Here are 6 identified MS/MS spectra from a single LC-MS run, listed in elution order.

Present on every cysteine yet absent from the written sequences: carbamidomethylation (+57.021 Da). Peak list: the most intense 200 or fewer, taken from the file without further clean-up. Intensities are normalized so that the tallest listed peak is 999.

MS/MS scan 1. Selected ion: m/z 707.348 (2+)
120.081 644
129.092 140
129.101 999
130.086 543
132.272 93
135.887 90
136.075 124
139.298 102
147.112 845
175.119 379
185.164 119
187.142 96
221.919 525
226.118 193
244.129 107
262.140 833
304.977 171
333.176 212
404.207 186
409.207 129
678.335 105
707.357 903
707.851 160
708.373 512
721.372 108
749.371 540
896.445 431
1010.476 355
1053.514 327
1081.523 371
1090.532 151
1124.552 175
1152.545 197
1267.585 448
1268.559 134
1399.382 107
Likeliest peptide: RYNIMAFNAADK (prob. 99%)
Theoretical neutral mass: 1412.6871 Da
Intensity explained: 60%
Bonds covered: 7 of 11
Source protein: General transcription factor IIF subunit 1 (Gtf2f1, Q3THK3)
Fragment annotation:
immonium F 120.08
y1-H2O 129.10
y1-NH3 130.09
immonium Y 136.08
y1 147.11
y2-H2O 244.13
y2 262.14
y3 333.18
y4 404.21
b5 678.34
b6 749.37
b7 896.45
b8 1010.48
b9 1081.52
b10 1152.55
b11 1267.59

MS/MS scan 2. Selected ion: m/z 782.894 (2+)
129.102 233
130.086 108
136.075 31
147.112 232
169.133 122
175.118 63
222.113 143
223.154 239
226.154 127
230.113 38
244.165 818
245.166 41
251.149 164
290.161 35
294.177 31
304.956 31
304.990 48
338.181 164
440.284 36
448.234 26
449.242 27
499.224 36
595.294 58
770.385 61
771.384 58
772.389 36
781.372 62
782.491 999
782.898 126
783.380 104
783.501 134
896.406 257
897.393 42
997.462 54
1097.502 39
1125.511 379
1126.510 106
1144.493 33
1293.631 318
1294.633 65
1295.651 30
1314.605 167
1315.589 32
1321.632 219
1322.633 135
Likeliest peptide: RYQFWDTQPVPK (prob. 99%)
Theoretical neutral mass: 1563.7834 Da
Intensity explained: 55%
Bonds covered: 7 of 11
Source protein: Glycylpeptide N-tetradecanoyltransferase 2 (Nmt2, O70311)
Fragment annotation:
y1-H2O 129.10
y1-NH3 130.09
immonium Y 136.08
y1 147.11
y2-H2O 226.15
internal TQ 230.11
y2 244.17
y2+i 245.17
y4 440.28
b3 448.23
b7(2+) 499.22
b4 595.29
precursor(2+) 782.90
b6 896.41
b7 997.46
b8 1125.51
b8+i 1126.51
a10 1293.63
a10+i 1294.63
b10 1321.63
b10+i 1322.63

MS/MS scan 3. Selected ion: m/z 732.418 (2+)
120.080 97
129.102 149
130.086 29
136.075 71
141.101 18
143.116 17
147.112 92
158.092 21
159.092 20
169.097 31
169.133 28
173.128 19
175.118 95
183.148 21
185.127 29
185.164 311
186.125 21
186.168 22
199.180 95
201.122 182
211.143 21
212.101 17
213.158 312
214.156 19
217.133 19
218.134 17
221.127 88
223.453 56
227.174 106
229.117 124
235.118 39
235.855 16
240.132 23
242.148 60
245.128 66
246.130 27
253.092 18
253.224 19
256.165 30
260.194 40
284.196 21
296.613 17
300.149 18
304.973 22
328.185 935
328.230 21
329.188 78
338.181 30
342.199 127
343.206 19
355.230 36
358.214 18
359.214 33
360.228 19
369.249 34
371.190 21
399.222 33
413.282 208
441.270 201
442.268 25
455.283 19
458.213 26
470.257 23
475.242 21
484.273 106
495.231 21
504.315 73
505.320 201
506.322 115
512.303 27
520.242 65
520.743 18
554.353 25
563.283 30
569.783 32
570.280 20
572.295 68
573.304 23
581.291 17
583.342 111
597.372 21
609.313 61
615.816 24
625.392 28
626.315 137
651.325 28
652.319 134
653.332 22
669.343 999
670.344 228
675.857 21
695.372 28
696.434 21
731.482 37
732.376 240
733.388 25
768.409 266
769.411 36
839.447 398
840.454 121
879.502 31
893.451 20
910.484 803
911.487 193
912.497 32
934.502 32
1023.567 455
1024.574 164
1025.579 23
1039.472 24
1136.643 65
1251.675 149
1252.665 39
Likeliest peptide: LVDIIAAVPPHYR (prob. 99%)
Theoretical neutral mass: 1462.8296 Da
Intensity explained: 70%
Bonds covered: 11 of 12
Source protein: Elongator complex protein 3 (Elp3, Q9CZX0)
Fragment annotation:
immonium Y 136.08
y1-NH3 158.09
y1 175.12
internal IA 185.13
a2 185.16
a2+i 186.17
internal II-CO 199.18
internal DI-CO 201.12
b2 213.16
internal II 227.17
internal DI 229.12
internal PH 235.12
internal AAV 242.15
internal IAA 256.17
b3 328.19
b3+i 329.19
y2 338.18
internal DII 342.20
internal DII+i 343.21
internal IAAV 355.23
internal IIAA 369.25
b4 441.27
y3-NH3 458.21
y3 475.24
internal PPHY 495.23
b5 554.35
y4 572.30
y4+i 573.30
b6 625.39
y5-NH3 652.32
y5 669.34
y5+i 670.34
b7 696.43
y6 768.41
y6+i 769.41
y7 839.45
y7+i 840.45
y8-NH3 893.45
y8 910.48
y8+i 911.49
y8+2i 912.50
y9 1023.57
y9+i 1024.57
y9+2i 1025.58
y10 1136.64
y11 1251.68

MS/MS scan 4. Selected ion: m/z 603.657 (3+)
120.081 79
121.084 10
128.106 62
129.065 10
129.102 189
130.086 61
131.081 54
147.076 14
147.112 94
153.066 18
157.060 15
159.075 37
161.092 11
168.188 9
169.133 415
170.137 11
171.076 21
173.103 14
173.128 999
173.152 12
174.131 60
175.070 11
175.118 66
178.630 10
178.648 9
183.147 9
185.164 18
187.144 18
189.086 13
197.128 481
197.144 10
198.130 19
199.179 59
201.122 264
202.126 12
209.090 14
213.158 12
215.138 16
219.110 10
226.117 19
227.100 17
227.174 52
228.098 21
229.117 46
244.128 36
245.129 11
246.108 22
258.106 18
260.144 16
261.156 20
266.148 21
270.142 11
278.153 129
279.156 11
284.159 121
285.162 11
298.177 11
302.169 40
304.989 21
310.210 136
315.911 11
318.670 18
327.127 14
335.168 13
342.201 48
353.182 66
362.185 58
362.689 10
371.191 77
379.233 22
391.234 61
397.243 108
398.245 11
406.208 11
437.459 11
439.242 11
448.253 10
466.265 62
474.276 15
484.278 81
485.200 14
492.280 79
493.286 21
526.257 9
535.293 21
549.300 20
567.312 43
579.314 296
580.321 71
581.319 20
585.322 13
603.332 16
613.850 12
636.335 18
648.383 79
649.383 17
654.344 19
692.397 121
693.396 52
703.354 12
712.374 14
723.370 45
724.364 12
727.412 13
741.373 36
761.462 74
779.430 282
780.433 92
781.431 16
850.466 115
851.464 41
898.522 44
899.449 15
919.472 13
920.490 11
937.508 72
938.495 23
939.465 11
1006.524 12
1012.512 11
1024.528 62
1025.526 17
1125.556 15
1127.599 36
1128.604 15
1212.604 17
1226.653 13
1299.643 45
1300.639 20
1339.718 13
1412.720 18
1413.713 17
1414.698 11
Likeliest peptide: SIPVISSTSSASLSTLMK (prob. 99%)
Theoretical neutral mass: 1807.9601 Da
Intensity explained: 74%
Bonds covered: 15 of 17
Source protein: Scm polycomb group protein like 2 (Scml2, B1AVB3)
Fragment annotation:
y1-H2O 129.10
y1-NH3 130.09
internal SA-CO 131.08
internal SS-CO 147.08
y1 147.11
internal SS-H2O 157.06
internal SA 159.08
internal ST-CO 161.09
internal PV-CO 169.13
internal PV-CO+i 170.14
internal ST-H2O 171.08
a2 173.13
a2+i 174.13
internal SS 175.07
internal VI-CO 185.16
internal TL-CO 187.14
internal ST 189.09
internal PV 197.13
internal PV+i 198.13
b2 201.12
b2+i 202.13
internal VI 213.16
internal TL 215.14
internal SSA-H2O 228.10
internal LM 245.13
internal SSA 246.11
y2 278.15
y2+i 279.16
internal LST-H2O 284.16
internal LST-H2O+i 285.16
b3 298.18
internal LST 302.17
internal IPV 310.21
b4-H2O 379.23
y3 391.23
b4 397.24
b4+i 398.25
y4-H2O 474.28
internal PVISS 484.28
y4 492.28
y4+i 493.29
y5 579.31
y5+i 580.32
internal PVISST 585.32
y6 692.40
y6+i 693.40
y7 779.43
y7+i 780.43
y7+2i 781.43
y8 850.47
y8+i 851.46
y9 937.51
y10-H2O 1006.52
y10 1024.53
y10+i 1025.53
y12 1212.60
y13 1299.64
y13+i 1300.64
y14 1412.72
y14+i 1413.71

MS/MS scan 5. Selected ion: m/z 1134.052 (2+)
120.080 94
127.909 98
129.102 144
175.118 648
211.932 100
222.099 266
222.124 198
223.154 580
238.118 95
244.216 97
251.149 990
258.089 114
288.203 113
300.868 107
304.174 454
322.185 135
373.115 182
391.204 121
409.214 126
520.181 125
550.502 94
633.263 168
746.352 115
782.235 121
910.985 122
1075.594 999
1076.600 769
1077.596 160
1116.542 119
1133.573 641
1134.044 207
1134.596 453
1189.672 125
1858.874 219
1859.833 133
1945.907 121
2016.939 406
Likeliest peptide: IHTGEKPYECNLCKKSFR (prob. 90%)
Theoretical neutral mass: 2266.0987 Da
Intensity explained: 42%
Bonds covered: 5 of 17
Source protein: Zinc finger protein 334 (Zfp334, A2A4U6)
Fragment annotation:
immonium F 120.08
y1 175.12
a2 223.15
b2 251.15
y2-H2O 304.17
y2 322.19
b4-H2O 391.20
b4 409.21
precursor(2+) 1134.04
b15 1858.87
b16 1945.91
y16 2016.94

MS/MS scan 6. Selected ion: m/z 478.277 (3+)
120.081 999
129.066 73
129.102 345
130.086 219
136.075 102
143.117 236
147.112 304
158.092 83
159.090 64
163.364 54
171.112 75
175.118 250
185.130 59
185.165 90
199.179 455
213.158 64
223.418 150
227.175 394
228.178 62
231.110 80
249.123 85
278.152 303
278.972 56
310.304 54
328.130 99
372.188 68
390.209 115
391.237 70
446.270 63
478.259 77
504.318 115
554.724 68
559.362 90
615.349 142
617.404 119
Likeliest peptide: EFIGQQLILIMK (prob. 99%)
Theoretical neutral mass: 1431.8160 Da
Intensity explained: 68%
Bonds covered: 5 of 11
Source protein: Non-SMC condensin I complex, subunit G (Ncapg, E9PWG6)
Fragment annotation:
immonium F 120.08
y1-H2O 129.10
y1-NH3 130.09
internal IG-CO 143.12
y1 147.11
internal IG 171.11
internal LI-CO 199.18
internal LI 227.18
internal LI+i 228.18
a2 249.12
y2 278.15
b3-H2O 372.19
y3 391.24
y4 504.32
y5 617.40

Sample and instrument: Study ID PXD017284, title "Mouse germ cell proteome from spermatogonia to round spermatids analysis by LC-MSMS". Taxonomy: Mus musculus. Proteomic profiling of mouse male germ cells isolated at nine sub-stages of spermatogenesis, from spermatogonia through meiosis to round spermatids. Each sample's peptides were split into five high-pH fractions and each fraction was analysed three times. Sample conditions: material: male germ cells; fraction: fraction 5. Protease: trypsin. Fragmentation was carried out by HCD, with Q Exactive HF as the instrument.